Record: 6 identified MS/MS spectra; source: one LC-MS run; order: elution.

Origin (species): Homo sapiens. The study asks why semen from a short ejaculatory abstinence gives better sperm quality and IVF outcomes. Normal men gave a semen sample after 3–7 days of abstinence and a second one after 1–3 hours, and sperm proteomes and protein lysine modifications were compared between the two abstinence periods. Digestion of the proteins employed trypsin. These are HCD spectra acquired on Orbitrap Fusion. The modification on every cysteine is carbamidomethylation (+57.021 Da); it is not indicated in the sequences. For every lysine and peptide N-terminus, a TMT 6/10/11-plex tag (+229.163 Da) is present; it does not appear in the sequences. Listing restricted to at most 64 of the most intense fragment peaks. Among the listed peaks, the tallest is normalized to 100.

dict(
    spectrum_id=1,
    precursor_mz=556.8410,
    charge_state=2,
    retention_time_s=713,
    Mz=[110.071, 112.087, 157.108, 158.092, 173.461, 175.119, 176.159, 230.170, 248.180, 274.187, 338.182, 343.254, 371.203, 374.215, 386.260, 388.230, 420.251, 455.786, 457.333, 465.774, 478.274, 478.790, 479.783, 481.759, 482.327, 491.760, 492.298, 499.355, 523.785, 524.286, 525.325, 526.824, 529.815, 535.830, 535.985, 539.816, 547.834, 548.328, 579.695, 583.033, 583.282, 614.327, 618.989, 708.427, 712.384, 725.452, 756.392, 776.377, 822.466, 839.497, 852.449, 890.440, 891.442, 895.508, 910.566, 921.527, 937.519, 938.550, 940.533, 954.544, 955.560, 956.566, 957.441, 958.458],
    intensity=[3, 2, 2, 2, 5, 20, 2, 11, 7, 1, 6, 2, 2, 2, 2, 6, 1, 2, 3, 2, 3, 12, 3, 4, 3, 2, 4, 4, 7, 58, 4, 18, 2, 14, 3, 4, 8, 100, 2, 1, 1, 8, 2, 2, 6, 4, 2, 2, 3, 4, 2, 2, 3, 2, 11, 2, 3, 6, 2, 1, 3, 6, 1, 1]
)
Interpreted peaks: 175.12 (y1); 274.19 (y2); 388.23 (y3); 614.33 (y5); 343.25 (b1); 499.36 (b2); 725.45 (b4); 839.50 (b5); 420.25 (b5^2); 157.11 (y1-H2O); 158.09 (y1-NH3); 371.20 (y3-NH3); 482.33 (b2-NH3); 708.43 (b4-NH3); 822.47 (b5-NH3); 921.53 (b6-NH3); 547.83 (precursor-H2O^2); 548.33 (precursor-NH3^2); 112.09 (imm(R-NH3)); 230.17 (whole tag)
Top hit: LRPENVR
Reliability: secure, 98%
Theoretical neutral mass: 1111.6665 Da | Mass error: +0.9 ppm | Matched intensity: 45% | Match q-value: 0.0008

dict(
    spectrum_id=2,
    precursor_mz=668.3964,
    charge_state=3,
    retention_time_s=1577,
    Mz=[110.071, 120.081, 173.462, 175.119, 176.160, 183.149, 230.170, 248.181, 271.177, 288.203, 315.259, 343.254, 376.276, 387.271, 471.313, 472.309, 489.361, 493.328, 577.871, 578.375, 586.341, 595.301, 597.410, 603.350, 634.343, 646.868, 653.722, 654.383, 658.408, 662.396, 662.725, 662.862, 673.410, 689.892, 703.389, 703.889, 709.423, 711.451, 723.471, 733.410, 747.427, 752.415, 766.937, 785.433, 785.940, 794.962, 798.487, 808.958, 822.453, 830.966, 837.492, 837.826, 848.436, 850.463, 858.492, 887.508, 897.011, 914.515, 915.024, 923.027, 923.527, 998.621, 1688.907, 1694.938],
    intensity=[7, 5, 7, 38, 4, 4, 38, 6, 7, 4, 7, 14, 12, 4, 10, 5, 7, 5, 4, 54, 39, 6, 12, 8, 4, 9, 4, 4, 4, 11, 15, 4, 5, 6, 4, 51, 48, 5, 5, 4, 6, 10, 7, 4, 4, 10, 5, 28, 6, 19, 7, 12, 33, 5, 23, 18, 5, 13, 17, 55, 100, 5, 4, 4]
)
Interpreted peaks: 175.12 (y1); 288.20 (y2); 387.27 (y3); 597.41 (y5); 711.45 (y6); 798.49 (y7); 578.38 (y8^2); 709.42 (y10^2); 766.94 (y11^2); 830.97 (y12^2); 343.25 (b1); 471.31 (b2); 586.34 (b3); 733.41 (b4); 848.44 (b5); 603.35 (b6^2); 646.87 (b7^2); 703.89 (b8^2); 752.42 (b9^2); 808.96 (b10^2); 858.49 (b11^2); 271.18 (y2-NH3); 822.45 (y12-NH3^2); 315.26 (a1); 662.40 (precursor-H2O^3); 662.73 (precursor-NH3^3); 120.08 (imm(F)); 230.17 (whole tag)
Top hit: LQDFDKSNPIVLR
Reliability: secure, 99%
Theoretical neutral mass: 2002.1617 Da | Mass error: +2.8 ppm | Matched intensity: 58% | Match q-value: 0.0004

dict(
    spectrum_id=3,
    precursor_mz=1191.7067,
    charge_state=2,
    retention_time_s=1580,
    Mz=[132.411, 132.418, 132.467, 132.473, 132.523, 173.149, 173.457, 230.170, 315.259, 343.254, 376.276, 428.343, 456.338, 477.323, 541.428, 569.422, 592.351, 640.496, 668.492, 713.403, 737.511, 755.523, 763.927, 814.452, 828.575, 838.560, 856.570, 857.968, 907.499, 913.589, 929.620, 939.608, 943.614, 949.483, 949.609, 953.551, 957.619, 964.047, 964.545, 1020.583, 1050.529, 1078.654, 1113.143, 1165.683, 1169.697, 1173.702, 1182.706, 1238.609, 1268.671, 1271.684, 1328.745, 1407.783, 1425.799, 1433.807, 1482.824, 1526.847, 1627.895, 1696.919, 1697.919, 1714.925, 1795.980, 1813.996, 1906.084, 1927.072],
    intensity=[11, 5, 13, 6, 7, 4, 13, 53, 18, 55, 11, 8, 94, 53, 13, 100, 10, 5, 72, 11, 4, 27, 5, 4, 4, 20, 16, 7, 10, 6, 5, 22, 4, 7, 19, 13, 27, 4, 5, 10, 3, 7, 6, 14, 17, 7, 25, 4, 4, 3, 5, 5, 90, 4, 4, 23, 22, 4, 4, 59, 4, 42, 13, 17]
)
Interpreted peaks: 376.28 (y1); 477.32 (y2); 592.35 (y3); 949.61 (y4); 1078.65 (y5); 1165.68 (y6); 1328.75 (y7); 1425.80 (y8); 713.40 (y8^2); 1526.85 (y9); 763.93 (y9^2); 1627.90 (y10); 814.45 (y10^2); 1714.93 (y11); 857.97 (y11^2); 1814.00 (y12); 907.50 (y12^2); 1927.07 (y13); 964.05 (y13^2); 1020.58 (y14^2); 343.25 (b1); 456.34 (b2); 569.42 (b3); 668.49 (b4); 755.52 (b5); 856.57 (b6); 957.62 (b7); 1433.81 (b11); 1906.08 (b13); 953.55 (b13^2); 1407.78 (y8-H2O); 1696.92 (y11-H2O); 1795.98 (y12-H2O); 737.51 (b5-H2O); 838.56 (b6-H2O); 939.61 (b7-H2O); 315.26 (a1); 428.34 (a2); 541.43 (a3); 640.50 (a4); 828.58 (a6); 929.62 (a7); 1182.71 (precursor-H2O^2); 949.48 (int(PYSEKD)); 230.17 (whole tag); 964.55 (y13^2 isotope); 1697.92 (y11-H2O isotope)
Top hit: LLIVSTTPYSEKDTK
Reliability: secure, 99%
Theoretical neutral mass: 2381.4026 Da | Mass error: -1.6 ppm | Matched intensity: 90% | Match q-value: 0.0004

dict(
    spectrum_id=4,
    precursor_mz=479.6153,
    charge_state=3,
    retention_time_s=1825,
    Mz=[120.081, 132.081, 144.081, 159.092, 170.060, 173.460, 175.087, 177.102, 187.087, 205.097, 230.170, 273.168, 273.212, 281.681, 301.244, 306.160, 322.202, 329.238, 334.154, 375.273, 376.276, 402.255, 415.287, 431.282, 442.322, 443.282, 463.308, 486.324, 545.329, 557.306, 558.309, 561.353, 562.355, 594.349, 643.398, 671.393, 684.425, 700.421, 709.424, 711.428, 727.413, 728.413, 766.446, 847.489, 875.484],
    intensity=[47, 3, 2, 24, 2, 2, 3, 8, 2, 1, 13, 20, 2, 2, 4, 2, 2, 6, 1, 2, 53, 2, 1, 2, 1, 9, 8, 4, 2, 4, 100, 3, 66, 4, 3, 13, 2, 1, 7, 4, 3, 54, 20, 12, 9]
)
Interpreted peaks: 376.28 (y1); 562.36 (y2); 281.68 (y2^2); 709.42 (y3); 766.45 (y4); 329.24 (b1); 443.28 (b2); 558.31 (b3); 671.39 (b4); 728.41 (b5); 875.48 (b6); 545.33 (y2-NH3); 273.17 (y2-NH3^2); 301.24 (a1); 415.29 (a2); 643.40 (a4); 700.42 (a5); 847.49 (a6); 177.10 (int(GF-CO)); 205.10 (int(GF)); 306.16 (int(FW-CO)); 334.15 (int(FW)); 120.08 (imm(F)); 159.09 (imm(W)); 230.17 (whole tag)
Top hit: VNDIGFWK
Reliability: secure, 99%
Theoretical neutral mass: 1435.8229 Da | Mass error: +0.8 ppm | Matched intensity: 89% | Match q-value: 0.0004

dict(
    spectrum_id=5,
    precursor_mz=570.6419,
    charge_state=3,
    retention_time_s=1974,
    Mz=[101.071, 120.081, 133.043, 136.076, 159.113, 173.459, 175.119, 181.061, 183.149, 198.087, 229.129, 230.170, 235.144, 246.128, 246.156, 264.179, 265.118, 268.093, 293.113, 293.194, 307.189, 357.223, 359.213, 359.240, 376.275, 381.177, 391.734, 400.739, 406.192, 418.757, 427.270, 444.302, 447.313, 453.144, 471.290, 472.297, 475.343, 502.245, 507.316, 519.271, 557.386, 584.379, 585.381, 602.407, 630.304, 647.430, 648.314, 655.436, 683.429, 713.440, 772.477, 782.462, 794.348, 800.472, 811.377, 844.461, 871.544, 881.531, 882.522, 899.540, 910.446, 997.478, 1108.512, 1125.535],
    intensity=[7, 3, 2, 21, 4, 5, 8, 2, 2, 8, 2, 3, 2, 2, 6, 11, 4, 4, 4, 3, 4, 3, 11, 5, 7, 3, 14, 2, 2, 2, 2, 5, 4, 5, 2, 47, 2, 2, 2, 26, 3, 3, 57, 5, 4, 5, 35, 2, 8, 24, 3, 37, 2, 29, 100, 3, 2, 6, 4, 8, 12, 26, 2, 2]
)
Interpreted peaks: 175.12 (y1); 246.16 (y2); 359.24 (y3); 519.27 (y4); 648.31 (y5); 811.38 (y6); 406.19 (y6^2); 910.45 (y7); 997.48 (y8); 1125.54 (y9); 359.21 (b1); 472.30 (b2); 585.38 (b3); 713.44 (b4); 800.47 (b5); 899.54 (b6); 229.13 (y2-NH3); 502.25 (y4-NH3); 630.30 (y5-H2O); 794.35 (y6-NH3); 1108.51 (y9-NH3); 782.46 (b5-H2O); 881.53 (b6-H2O); 882.52 (b6-NH3); 444.30 (a2); 557.39 (a3); 772.48 (a5); 871.54 (a6); 265.12 (int(YE-CO)); 293.11 (int(YE)); 453.14 (int(YEC)); 101.07 (imm(Q)); 133.04 (imm(C(cam))); 136.08 (imm(Y)); 230.17 (whole tag)
Top hit: EILQSVYECIAR
Reliability: secure, 99%
Theoretical neutral mass: 1708.9021 Da | Mass error: +1.0 ppm | Matched intensity: 81% | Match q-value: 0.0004

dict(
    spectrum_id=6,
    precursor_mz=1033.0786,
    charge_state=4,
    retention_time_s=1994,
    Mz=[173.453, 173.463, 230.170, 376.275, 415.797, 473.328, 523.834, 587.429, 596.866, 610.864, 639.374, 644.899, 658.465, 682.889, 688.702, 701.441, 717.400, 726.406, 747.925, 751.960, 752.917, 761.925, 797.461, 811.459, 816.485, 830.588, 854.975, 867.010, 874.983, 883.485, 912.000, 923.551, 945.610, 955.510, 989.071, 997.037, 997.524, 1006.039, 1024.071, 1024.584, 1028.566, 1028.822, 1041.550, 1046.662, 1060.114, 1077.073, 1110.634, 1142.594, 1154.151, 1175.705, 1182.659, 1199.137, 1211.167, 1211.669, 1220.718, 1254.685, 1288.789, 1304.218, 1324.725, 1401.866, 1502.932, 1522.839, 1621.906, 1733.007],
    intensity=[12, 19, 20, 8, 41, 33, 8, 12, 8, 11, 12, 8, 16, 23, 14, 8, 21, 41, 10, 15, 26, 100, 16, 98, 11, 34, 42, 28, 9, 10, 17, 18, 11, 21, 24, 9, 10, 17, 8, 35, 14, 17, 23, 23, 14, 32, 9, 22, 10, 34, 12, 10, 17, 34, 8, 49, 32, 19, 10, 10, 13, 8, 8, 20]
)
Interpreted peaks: 376.28 (y1); 473.33 (y2); 830.59 (y3); 415.80 (y3^2); 945.61 (y4); 1046.66 (y5); 523.83 (y5^2); 1175.71 (y6); 1288.79 (y7); 644.90 (y7^2); 1401.87 (y8); 701.44 (y8^2); 1502.93 (y9); 751.96 (y9^2); 816.49 (y10^2); 1733.01 (y11); 867.01 (y11^2); 923.55 (y12^2); 989.07 (y13^2); 1024.58 (y14^2); 1060.11 (y15^2); 1110.63 (y16^2); 1154.15 (y17^2); 1182.66 (y18^2); 1211.17 (y19^2); 1254.69 (y20^2); 1304.22 (y21^2); 587.43 (b1); 658.47 (b2); 1220.72 (b8); 610.86 (b8^2); 639.37 (b9^2); 682.89 (b10^2); 726.41 (b11^2); 1522.84 (b12); 761.93 (b12^2); 1621.91 (b13); 811.46 (b13^2); 854.98 (b14^2); 883.49 (b15^2); 912.00 (b16^2); 955.51 (b17^2); 1006.04 (b18^2); 1041.55 (b19^2); 1077.07 (b20^2); 1142.59 (b21^2); 1199.14 (b22^2); 717.40 (b11-H2O^2); 752.92 (b12-H2O^2); 997.04 (b18-H2O^2); 997.52 (b18-NH3^2); 1028.57 (precursor-H2O^4); 1028.82 (precursor-NH3^4); 230.17 (whole tag); 1211.67 (y19^2 isotope)
Top hit: KAPGFGGFGSSAVSGGSTAAMITETIIETDKPK
Reliability: probable, 90%
Theoretical neutral mass: 4128.2588 Da | Mass error: +6.4 ppm | Matched intensity: 92% | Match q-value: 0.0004